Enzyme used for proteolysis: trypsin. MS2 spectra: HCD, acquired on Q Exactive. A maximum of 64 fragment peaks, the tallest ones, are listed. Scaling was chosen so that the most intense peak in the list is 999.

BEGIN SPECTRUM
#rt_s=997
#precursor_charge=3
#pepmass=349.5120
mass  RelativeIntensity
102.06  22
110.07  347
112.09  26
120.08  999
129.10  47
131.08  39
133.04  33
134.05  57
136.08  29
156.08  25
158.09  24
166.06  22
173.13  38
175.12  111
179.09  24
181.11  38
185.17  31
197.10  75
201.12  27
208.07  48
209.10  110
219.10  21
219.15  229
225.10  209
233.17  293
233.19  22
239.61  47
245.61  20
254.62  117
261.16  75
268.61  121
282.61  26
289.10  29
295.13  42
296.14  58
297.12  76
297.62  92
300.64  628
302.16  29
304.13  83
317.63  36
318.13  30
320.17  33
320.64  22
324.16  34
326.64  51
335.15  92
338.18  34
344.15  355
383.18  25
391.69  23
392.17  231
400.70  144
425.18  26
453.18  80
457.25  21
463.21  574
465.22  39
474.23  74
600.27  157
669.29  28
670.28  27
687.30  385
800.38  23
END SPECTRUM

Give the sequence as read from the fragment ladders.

In neutral form, the 3+ precursor at m/z 349.5120 has a mass of 1045.514 Da.

y series from the C-terminal end, starting value H2O + H+ (19.018):
y1 175.12: +156.10 = R
y2 335.15: +160.03 = C(+57.02)
y3 392.17: +57.02 = G
y4 463.21: +71.04 = A
y5 600.27: +137.06 = H
y6 687.30: +87.03 = S
y7 800.38: +113.08 = L/I
Delta mass, final y ion to intact peptide (MH+): 246.14 = possibly F + V (order not shown)

These singly charged ions give only part of the sequence: (246.14 Da)LSHAGC[Carbamidomethyl]R. L = Leu or Ile.

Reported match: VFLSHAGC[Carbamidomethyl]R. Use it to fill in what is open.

VF weighs 246.137, for the gap of 246.14.
Peptide mass: 1045.513 Da (calculated).

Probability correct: 99%
Matched peaks: H immonium 110.07, R-NH3 immonium 112.09, F immonium 120.08, C(cam) immonium 133.04, y1-NH3 158.09, internal LS-CO 173.13, y1 175.12, internal HA-CO 181.11, internal SH-CO 197.10, internal LS 201.12, internal HA 209.10, a2 219.15, internal SH 225.10, internal FL-CO 233.17, internal FL 261.16, internal AGC[Carbamidomethyl] 289.10, internal SHA 296.14, y5(2+) 300.64, y2-NH3 318.13, internal LSH-H2O 320.17, y2 335.15, internal LSH 338.18, y6(2+) 344.15, y7-H2O(2+) 391.69, y3 392.17, y7(2+) 400.70, y4 463.21, y8(2+) 474.23, y5 600.27, y6-H2O 669.29, y6-NH3 670.28, y6 687.30, y7 800.38